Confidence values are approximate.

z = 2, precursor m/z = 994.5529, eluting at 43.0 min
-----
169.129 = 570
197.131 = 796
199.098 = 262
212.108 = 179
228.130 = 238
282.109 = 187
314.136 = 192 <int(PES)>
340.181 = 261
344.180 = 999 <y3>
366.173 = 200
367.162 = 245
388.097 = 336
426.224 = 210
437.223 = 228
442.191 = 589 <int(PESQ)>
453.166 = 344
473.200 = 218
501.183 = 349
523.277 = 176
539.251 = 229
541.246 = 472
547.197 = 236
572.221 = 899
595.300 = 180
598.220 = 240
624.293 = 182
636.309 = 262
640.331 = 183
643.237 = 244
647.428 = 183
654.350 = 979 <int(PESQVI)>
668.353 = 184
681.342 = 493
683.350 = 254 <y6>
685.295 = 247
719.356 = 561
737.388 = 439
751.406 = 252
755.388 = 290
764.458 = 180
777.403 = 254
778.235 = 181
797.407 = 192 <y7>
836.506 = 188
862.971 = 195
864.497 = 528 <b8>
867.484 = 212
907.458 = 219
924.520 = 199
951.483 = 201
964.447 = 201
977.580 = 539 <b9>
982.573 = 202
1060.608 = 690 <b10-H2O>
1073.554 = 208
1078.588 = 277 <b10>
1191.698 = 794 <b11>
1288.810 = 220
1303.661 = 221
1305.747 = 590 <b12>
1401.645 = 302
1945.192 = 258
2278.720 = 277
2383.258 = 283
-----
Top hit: LPIPESQVITINPELPVE (probable, 90%)
Elemental formula: C91H150N20O29; Theoretical neutral mass: 1987.0878 Da; Precursor mass error: +1.8 ppm; Matched intensity: 31%; Cleavages seen: 6 of 17; From protein: 6-phosphogluconolactonase (PGLS, O95336); Position in protein: 103-120; Observed mass: 1987.091 Da

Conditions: In terms of species, the sample is from Homo sapiens. The sample: run type: fraction series; strain: IHW09052; material: HLA-homozygous B lymphoblastoid cells; medium: RPMI with 15% fetal bovine serum and sodium pyruvate; extract: HLA-DQ-bound peptides (SPVL3 antibody affinity eluate); fraction: RP-HPLC fraction 25. Digestion protocol: none (no protease). Tandem mass spectra were obtained on TripleTOF 5600.